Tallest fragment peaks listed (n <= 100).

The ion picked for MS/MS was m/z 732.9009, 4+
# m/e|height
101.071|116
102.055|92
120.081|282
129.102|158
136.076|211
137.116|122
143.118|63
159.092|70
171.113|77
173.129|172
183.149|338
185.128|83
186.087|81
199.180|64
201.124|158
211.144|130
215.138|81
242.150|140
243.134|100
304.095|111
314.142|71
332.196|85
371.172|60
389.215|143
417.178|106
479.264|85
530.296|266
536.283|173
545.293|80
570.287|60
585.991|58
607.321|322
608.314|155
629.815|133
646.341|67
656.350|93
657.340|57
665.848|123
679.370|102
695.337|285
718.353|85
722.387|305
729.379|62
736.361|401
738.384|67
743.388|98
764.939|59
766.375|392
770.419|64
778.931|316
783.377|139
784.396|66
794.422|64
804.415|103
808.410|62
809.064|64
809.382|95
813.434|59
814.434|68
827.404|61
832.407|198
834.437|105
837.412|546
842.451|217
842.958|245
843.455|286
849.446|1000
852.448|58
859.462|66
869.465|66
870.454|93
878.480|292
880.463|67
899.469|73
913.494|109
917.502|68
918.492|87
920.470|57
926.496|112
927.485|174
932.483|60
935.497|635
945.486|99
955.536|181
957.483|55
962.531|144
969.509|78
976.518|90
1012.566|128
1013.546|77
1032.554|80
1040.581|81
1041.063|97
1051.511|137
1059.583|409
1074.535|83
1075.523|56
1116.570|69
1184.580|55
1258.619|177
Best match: KDTSITGELEKQLLQANPILEAFGNAK
Confidence: probable
Precursor mass error: +4.8 ppm; Matched intensity: 58%; Bonds covered: 18 of 26; Measured neutral mass: 2927.574 Da
Fragment assignments:
m/z 101.071: imm Q
m/z 102.055: imm E
m/z 120.081: imm F
m/z 129.102: y1-H2O
m/z 183.149: PI-CO internal
m/z 186.087: AN internal
m/z 201.124: y2-NH3
m/z 211.144: PI internal
m/z 215.138: IT internal
m/z 242.150: QL internal
m/z 243.134: EL internal
m/z 332.196: y3
m/z 389.215: y4
m/z 530.296: y10 2+
m/z 536.283: y5
m/z 545.293: b5
m/z 585.991: b16 3+
m/z 607.321: y6
m/z 646.341: b6
m/z 656.350: b18 3+
m/z 657.340: b12-NH3 2+
m/z 665.848: b12 2+
m/z 718.353: y7-H2O
m/z 722.387: b13 2+
m/z 736.361: y7
m/z 770.419: b14-NH3 2+
m/z 778.931: b14 2+
m/z 804.415: a8
m/z 832.407: b8
m/z 834.437: b15-NH3 2+
m/z 842.958: b15 2+
m/z 843.455: b15 2+ 13C
m/z 849.446: y8
m/z 869.465: b16-H2O 2+
m/z 878.480: b16 2+
m/z 926.496: b17-H2O 2+
m/z 927.485: b9-H2O
m/z 935.497: b17 2+
m/z 945.486: b9
m/z 962.531: y9
m/z 1040.581: b19 2+
m/z 1059.583: y10
m/z 1074.535: b10

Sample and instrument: Material from Homo sapiens was analysed. The sample: material: prostate tissue, FFPE radical prostatectomy; extract: whole cell protein extract, FASP digest; method: super-SILAC spike-in, SAX fractionation, Q Exactive. The technique used to fragment the peptides was HCD.